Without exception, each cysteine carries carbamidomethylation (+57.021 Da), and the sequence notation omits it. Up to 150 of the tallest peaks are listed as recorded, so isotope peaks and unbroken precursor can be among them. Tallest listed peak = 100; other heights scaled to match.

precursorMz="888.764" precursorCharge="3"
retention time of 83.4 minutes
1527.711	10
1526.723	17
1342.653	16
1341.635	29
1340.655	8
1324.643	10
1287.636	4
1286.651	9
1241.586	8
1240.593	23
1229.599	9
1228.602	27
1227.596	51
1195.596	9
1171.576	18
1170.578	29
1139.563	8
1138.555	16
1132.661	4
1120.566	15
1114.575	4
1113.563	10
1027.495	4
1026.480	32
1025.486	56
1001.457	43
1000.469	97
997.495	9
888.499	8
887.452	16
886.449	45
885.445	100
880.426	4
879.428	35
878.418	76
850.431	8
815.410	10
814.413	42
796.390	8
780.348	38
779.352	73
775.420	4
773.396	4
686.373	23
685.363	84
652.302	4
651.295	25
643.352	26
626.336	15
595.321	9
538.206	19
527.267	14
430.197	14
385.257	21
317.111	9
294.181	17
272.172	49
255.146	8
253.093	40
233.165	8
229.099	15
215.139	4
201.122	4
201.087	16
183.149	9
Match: DHPGMIQVFLGQNGGLDAEGNELPR [99%]
Modifications: none; Chemical formula: C114H178N34O38S; Calculated monoisotopic mass: 2663.2762 Da; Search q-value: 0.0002; Observed mass: 2663.270 Da
Assigned peaks: 201.09 (AE internal), 253.09 (b2), 255.15 (y2-NH3), 272.17 (y2), 385.26 (y3), 527.27 (PGMIQ internal), 538.21 (b5), 626.34 (PGMIQV internal), 651.30 (b6), 652.30 (b6 13C), 685.36 (y6), 686.37 (y6 13C), 779.35 (b7), 796.39 (y7-H2O), 814.41 (y7), 815.41 (y7 13C), 850.43 (a8), 878.42 (b8), 879.43 (b8 13C), 880.43 (b8 13C2), 885.45 (y8), 886.45 (y8 13C), 887.45 (y8 13C2), 997.50 (a9), 1000.47 (y9), 1025.49 (b9), 1113.56 (y10), 1114.58 (y10 13C), 1120.57 (b10-H2O), 1170.58 (y11), 1171.58 (y11 13C), 1195.60 (b11), 1227.60 (y12), 1228.60 (y12 13C), 1229.60 (y12 13C2), 1341.64 (y13), 1526.72 (y15)

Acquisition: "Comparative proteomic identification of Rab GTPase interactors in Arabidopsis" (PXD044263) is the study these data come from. The sample was obtained from Arabidopsis thaliana. The protein sample was treated with trypsin for digestion. Instrument used: Q Exactive.